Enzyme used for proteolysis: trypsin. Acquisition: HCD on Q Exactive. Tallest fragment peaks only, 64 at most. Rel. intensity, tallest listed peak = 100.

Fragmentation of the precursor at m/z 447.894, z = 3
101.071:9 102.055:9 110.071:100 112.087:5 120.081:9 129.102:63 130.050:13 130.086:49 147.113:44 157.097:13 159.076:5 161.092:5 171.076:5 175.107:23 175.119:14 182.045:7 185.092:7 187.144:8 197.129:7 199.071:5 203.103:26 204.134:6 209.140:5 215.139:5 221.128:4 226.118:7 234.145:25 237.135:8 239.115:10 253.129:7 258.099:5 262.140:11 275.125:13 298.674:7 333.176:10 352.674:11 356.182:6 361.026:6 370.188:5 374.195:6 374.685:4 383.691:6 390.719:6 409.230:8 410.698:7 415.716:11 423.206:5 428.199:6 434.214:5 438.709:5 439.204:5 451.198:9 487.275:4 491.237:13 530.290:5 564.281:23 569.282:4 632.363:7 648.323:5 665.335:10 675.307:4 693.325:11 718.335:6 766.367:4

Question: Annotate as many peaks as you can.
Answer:
101.071  imm Q
110.071  imm H
129.102  y1-H2O
130.086  y1-NH3
147.113  y1
262.140  y2
275.125  b2
356.182  b3-H2O
370.188  b6²⁺
374.195  b3
428.199  y7²⁺
434.214  b7²⁺
487.275  b4
491.237  b8²⁺
718.335  y6

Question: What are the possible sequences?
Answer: HHVLHDQNVDK
Match probability: 99%

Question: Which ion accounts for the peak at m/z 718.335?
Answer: That's y6 at m/z 718.335, in other words the last 6 residues (DQNVDK), charge 1+.

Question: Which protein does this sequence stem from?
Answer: 2-oxoglutarate dehydrogenase complex component E1 (Ogdh, Q60597), residues 687 to 697.